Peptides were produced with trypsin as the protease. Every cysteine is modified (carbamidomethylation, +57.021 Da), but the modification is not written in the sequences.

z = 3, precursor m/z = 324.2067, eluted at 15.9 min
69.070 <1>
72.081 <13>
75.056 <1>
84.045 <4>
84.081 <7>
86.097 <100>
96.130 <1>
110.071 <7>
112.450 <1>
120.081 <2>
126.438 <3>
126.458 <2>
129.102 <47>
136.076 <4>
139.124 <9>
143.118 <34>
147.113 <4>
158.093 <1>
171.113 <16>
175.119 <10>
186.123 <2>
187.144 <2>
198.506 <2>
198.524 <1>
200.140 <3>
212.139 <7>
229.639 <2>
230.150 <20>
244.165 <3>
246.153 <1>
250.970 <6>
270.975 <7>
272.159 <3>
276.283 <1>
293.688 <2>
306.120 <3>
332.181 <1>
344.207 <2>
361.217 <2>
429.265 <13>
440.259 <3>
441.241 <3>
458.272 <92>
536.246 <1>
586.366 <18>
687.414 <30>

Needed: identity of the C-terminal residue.
R (arginine).

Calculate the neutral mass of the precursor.
The m/z less the proton mass (1.00728), all multiplied by 3, is 969.598 Da.

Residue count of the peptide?
Number of residues: 9.

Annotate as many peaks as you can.
175.119 = y1 +R, 361.217 = y3 +SV, 458.272 = y4 +P, 229.639 = y4^2, 586.366 = y5 +K, 293.688 = y5^2, 687.414 = y6 +T, 344.207 = y6^2, 429.265 = y8^2 +GI, 171.113 = b2 +LG, 158.093 = y1-17, 440.259 = y4-18, 441.241 = y4-17, 143.118 = a2, 212.139 = internal TK-18, 230.150 = internal TK, 272.159 = internal GIT, 72.081 = Imm-V, 84.081 = Imm-K-17, 86.097 = Imm-L/I

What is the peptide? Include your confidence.
LGITKPSVR (very strong, 99%)

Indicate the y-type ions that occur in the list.
y1, y3, y4, y5, y6 and y8.

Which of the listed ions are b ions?
b2.